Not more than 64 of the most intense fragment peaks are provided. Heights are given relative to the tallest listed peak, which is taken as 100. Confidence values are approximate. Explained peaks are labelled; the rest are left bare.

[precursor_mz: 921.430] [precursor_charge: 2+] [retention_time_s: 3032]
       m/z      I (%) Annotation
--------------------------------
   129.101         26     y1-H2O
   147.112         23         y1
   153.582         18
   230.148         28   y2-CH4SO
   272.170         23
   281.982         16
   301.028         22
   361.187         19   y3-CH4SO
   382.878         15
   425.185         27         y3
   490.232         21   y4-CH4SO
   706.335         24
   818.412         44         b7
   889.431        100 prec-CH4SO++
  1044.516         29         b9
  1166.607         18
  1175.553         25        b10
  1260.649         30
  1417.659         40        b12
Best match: LREQGYAPEMIEMM(+15.99)K
Estimated confidence: 65%
Other contenders: LREQGYAPEMIEM(+15.99)MK, probability 25%
Observed mass: 1840.845 Da

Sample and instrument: The sample comes from Nitrospira moscoviensis. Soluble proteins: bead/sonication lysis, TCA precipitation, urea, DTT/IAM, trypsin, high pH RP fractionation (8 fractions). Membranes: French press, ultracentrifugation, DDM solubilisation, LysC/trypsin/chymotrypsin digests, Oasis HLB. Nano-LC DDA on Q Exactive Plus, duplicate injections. Recorded for this sample: run type: fraction series; strain: M-1; genome: NZ_CP011801.1; material: cells; medium: NOB mineral salts medium with nitrite; setting: membrane bioreactor, steady state; extract: soluble protein fraction, high pH reversed-phase fractionated; fraction: high pH fraction 5. The protease here was trypsin.